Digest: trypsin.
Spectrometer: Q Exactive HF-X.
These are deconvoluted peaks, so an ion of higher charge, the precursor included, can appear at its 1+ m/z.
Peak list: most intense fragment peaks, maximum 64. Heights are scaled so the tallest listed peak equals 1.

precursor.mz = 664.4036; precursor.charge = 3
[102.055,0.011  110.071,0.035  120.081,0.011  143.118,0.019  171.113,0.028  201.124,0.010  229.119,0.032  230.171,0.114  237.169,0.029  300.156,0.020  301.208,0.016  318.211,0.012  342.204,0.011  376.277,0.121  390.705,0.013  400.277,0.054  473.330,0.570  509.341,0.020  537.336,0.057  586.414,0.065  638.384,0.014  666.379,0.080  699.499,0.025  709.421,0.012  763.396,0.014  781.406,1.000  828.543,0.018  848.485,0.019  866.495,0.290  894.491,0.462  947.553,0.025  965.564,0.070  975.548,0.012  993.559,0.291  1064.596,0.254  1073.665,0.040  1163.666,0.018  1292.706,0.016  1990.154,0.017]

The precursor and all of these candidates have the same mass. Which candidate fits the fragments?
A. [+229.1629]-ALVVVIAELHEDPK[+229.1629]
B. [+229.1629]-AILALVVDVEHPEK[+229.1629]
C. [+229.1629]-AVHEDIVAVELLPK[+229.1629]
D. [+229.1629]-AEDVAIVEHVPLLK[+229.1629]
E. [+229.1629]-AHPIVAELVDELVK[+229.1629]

The peptide is [+229.1629]-AVHEDIVAVELLPK[+229.1629] (C). Totals of matched b and y ions: 4 for A, 2 for B, 16 for C, 4 for D and 3 for E.

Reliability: very strong
Interpreted peaks: 781.41 -> b_5 | 473.33 -> y_2 | 894.49 -> b_6 | 993.56 -> b_7 | 866.50 -> a_6 | 1064.60 -> b_8 | 376.28 -> y_1 | 230.17 -> cleaved tag | 666.38 -> b_4 | 965.56 -> a_7 | 586.41 -> y_3 | 537.34 -> b_3 | 400.28 -> b_2 | 110.07 -> Imm-H | 229.12 -> DI internal | 237.17 -> y_2++ | 171.11 -> VA internal | 699.50 -> y_4 | 300.16 -> AVE internal | 509.34 -> a_3 | 143.12 -> VA-CO internal | 1163.67 -> b_9 | 828.54 -> y_5 | 301.21 -> b_1 | 1292.71 -> b_10 | 763.40 -> b_5-H2O | 638.38 -> a_4 | 975.55 -> b_7-H2O | 102.06 -> Imm-E | 342.20 -> VEL internal | 201.12 -> DI-CO internal